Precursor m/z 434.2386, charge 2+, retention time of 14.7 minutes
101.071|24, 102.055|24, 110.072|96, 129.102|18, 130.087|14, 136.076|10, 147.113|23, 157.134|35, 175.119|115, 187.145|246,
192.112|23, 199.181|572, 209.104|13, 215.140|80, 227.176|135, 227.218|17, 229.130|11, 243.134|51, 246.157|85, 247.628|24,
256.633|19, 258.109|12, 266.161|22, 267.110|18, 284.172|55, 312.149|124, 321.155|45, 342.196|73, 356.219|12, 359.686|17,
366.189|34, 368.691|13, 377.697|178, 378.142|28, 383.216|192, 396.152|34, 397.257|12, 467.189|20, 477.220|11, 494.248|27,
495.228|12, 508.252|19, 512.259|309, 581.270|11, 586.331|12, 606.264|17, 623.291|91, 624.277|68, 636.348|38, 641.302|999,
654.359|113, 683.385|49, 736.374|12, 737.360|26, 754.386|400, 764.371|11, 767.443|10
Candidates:
- LIEEHAR [0.85]
- LLEEHAR [0.10]
Leucine and isoleucine cannot be told apart here.
Modified residues: none
Elemental formula: C37H62N12O12
Calculated monoisotopic mass: 866.4610 Da
Backbone bonds with an ion: 6 of 6
Order not fixed by the main ion series: none
Labelled peaks for the first candidate: immonium E at 102.055 | immonium H at 110.072 | y1 at 175.119 | a2 at 199.181 | int. HA at 209.104 | int. IE-CO at 215.140 | b2 at 227.176 | y2-NH3 at 229.130 | int. IE at 243.134 | y2 at 246.157 | y4-H2O^2+ at 247.628 | y4^2+ at 256.633 | int. EH at 267.110 | y5-H2O^2+ at 312.149 | y5^2+ at 321.155 | b3 at 356.219 | y3-NH3 at 366.189 | y6-H2O^2+ at 368.691 | y6^2+ at 377.697 | int. EEH-H2O at 378.142 | y3 at 383.216 | int. EEH at 396.152 | int. EEHA at 467.189 | y4-H2O at 494.248 | y4-NH3 at 495.228 | y4 at 512.259 | y5-H2O at 623.291 | y5-NH3 at 624.277 | y5 at 641.302 | y6-H2O at 736.374 | y6-NH3 at 737.360 | y6 at 754.386

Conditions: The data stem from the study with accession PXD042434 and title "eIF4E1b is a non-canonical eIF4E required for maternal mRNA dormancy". Species: Danio rerio. The digesting enzyme was trypsin. Fragmentation by HCD.